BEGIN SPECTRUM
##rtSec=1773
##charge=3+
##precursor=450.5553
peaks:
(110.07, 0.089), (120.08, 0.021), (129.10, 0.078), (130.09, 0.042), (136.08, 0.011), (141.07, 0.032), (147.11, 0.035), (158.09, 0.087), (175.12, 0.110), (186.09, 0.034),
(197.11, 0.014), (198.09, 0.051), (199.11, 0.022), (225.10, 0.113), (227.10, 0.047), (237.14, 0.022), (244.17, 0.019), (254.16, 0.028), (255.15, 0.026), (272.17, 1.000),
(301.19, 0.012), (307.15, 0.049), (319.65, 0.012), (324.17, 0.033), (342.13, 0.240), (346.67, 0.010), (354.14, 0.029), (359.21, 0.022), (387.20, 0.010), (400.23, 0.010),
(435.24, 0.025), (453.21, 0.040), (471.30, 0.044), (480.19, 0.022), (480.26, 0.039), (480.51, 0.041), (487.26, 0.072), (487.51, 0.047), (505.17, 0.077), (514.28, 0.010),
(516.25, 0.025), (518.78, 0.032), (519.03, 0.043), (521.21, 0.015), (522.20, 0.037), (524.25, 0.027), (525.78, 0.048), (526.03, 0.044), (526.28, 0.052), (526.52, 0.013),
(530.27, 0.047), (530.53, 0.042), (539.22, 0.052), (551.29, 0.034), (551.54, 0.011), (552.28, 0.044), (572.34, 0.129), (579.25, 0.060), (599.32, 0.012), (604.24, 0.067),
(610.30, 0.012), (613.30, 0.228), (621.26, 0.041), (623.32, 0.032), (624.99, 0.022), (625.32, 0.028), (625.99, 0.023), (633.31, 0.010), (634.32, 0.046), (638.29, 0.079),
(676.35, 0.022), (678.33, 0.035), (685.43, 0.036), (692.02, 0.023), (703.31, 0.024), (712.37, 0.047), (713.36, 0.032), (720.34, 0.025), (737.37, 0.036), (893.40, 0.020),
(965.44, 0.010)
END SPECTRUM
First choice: NAESHVVPEDPR [99%]
Molecular formula: C56H88N18O21; Calculated mass: 1348.6371 Da; Bond coverage: 8 of 11; Source protein: Kinase D-interacting substrate of 220 kDa (KIDINS220, Q9ULH0); Position in protein: 1278-1289; Protein's organism: Homo sapiens; Residues whose order the peaks leave open: N1-A2, E3-H5
Matched peaks:
| m/z | ion |
|---|---|
| 110.07 | imm(H) |
| 158.09 | a(2)+ |
| 175.12 | y(1)+ |
| 186.09 | b(2)+ |
| 197.11 | int SH-CO |
| 199.11 | int PE-CO |
| 225.10 | int SH |
| 227.10 | int PE |
| 237.14 | int HV |
| 254.16 | y(2)-H2O+ |
| 255.15 | y(2)-NH3+ |
| 272.17 | y(2)+ |
| 307.15 | y(5)++ |
| 319.65 | b(6)++ |
| 324.17 | int SHV |
| 342.13 | int PED |
| 354.14 | int ESH |
| 387.20 | y(3)+ |
| 453.21 | int ESHV |
| 516.25 | y(4)+ |
| 522.20 | b(5)-NH3+ |
| 539.22 | b(5)+ |
| 610.30 | a(6)+ |
| 613.30 | y(5)+ |
| 621.26 | b(6)-NH3+ |
| 638.29 | b(6)+ |
| 712.37 | y(6)+ |
| 737.37 | b(7)+ |

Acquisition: Organism of origin: Homo sapiens. Enzymatic digestion was performed using trypsin. Peptides were fragmented with HCD.